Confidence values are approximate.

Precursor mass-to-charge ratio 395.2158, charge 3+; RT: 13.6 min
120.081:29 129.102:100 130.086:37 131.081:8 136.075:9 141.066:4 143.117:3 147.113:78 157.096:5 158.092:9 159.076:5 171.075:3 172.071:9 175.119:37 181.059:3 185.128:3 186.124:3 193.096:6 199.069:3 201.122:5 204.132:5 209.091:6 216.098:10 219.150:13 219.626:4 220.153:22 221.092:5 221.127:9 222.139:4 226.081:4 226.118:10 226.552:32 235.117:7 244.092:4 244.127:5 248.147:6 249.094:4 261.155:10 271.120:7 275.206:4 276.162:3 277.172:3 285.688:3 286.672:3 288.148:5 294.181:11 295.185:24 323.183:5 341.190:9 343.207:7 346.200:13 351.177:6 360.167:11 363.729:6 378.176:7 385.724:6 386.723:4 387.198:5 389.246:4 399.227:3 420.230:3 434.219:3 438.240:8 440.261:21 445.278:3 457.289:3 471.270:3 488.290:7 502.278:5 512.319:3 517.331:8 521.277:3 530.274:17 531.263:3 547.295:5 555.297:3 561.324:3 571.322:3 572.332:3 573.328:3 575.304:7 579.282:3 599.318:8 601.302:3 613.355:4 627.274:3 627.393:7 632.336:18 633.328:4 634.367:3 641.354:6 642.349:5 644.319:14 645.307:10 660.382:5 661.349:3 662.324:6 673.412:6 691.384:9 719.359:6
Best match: VRNTQFPHGK - 0.95
Elemental formula: C52H82N18O14 | Theoretical neutral mass: 1182.6258 Da | Error: -0.2 ppm | Backbone bonds with an ion: 6 of 9 | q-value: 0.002 | From protein: Diguanylate cyclase (GGDEF) domain-containing protein (Ferpe_0872, H9UBU3) | Protein positions: 403-412 | Species: Fervidobacterium pennivorans | Observed mass: 1182.626 Da | Order not shown by the fragments: V1-T4
Assignments:
120.081: b_2-NH3(2+)
129.102: y_1-H2O
130.086: y_1-NH3
147.113: y_1
204.132: y_2
219.626: y_4(2+)
341.190: y_3
420.230: y_4-H2O
438.240: y_4
471.270: b_4
571.322: a_5
599.318: b_5

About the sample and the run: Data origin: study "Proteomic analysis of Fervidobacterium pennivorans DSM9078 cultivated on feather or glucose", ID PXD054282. Material from Fervidobacterium pennivorans DSM 9078 was analysed. The sample: strain: DSM 9078; genome: CP003260. The peptides come from proteins digested with trypsin. Which instrument? Orbitrap Exploris 480.